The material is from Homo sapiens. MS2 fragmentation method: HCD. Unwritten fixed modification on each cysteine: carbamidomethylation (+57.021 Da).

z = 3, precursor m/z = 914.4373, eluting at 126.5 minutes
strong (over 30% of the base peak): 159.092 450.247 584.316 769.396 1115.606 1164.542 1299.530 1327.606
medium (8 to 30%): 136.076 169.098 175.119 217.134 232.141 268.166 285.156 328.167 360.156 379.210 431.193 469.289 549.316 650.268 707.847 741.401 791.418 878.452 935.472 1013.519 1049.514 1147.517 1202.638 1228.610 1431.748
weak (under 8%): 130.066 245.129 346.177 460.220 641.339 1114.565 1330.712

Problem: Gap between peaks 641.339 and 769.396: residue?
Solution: A residue mass of 128.059, that of glutamine (Q), matches the observed gap of 128.057.

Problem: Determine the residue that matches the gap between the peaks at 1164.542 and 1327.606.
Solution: Gap 163.064: tyrosine (Y), residue mass 163.063.

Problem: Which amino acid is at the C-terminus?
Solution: R = arginine.

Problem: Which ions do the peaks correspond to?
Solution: 175.119 y1; 232.141 y2; 379.210 y3; 450.247 y4; 549.316 y5; 791.418 y7; 878.452 y8; 935.472 y9; 1049.514 y10; 1164.542 y11; 1327.606 y12; 469.289 b4; 584.316 b5; 641.339 b6; 769.396 b7; 1013.519 b9; 1114.565 b10; 1228.610 b11; 707.847 b12++; 1147.517 y11-NH3; 741.401 a7; 217.134 internal-PF-CO; 245.129 internal-PF; 328.167 internal-PFT-H2O; 346.177 internal-PFT; 460.220 internal-PFTN; 136.076 imm(Y); 159.092 imm(W)

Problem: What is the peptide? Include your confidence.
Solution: RNVVDGQPFTNWYDNGSNQVAFGR
ID confidence: 99%
Competing matches: none found

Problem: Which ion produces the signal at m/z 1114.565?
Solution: At m/z 1114.565: b10, corresponding to the first 10 residues (RNVVDGQPFT), charge 1+.

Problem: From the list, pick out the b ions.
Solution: b4, b5, b6, b7, b9, b10, b11 and b12.